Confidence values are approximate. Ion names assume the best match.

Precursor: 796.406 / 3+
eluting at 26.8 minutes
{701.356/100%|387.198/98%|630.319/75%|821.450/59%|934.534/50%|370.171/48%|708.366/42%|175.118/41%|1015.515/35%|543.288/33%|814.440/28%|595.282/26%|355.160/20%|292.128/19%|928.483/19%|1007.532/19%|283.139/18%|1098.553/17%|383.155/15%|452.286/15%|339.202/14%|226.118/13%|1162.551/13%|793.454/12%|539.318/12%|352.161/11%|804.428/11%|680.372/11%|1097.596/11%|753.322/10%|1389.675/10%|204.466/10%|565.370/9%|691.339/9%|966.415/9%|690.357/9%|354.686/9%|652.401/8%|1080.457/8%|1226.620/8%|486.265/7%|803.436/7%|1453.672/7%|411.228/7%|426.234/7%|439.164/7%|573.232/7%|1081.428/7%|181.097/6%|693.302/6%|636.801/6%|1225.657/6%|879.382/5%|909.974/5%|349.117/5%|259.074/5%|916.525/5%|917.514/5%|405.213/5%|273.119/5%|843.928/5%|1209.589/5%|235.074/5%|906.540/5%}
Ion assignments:
| m/z | ion |
|---|---|
| 175.118 | y1 |
| 387.198 | y3 |
| 486.265 | y4 |
| 543.288 | y5 |
| 630.319 | y6 |
| 701.356 | y7 |
| 814.440 | y8 |
| 928.483 | y9 |
| 1015.515 | y10 |
| 1162.551 | y11 |
| 1453.672 | y13 |
| 283.139 | b3 |
| 370.171 | b4 |
| 595.282 | b6 |
| 708.366 | b7 |
| 821.450 | b8 |
| 934.534 | b9 |
| 1097.596 | b10 |
| 1225.657 | b11 |
| 273.119 | y2-NH3 |
| 1098.553 | y11-CH4SO |
| 636.801 | y12-H2O++ |
| 1389.675 | y13-CH4SO |
| 352.161 | b4-H2O |
| 690.357 | b7-H2O |
| 691.339 | b7-NH3 |
| 803.436 | b8-H2O |
| 804.428 | b8-NH3 |
| 916.525 | b9-H2O |
| 917.514 | b9-NH3 |
| 680.372 | a7 |
| 793.454 | a8 |
| 906.540 | a9 |
| 226.118 | internal PQ |
| 235.074 | internal M[+15.9949]S |
| 292.128 | internal YQ |
| 339.202 | internal PQL |
| 349.117 | internal M[+15.9949]SN |
| 405.213 | internal IYQ |
| 426.234 | internal SPQL |
| 439.164 | internal YQM[+15.9949] |
| 452.286 | internal PQLL |
| 565.370 | internal PQLLI |
Shortlist:
- PGQSPQLLIYQM[+15.9949]SNLASGVPDR - tentative
- PGQSPQLLLYQM[+15.9949]SNLASGVPDR - tentative

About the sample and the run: Source organism: Mus musculus. enzyme=trypsin. Instrument: Q Exactive (fragmentation by HCD).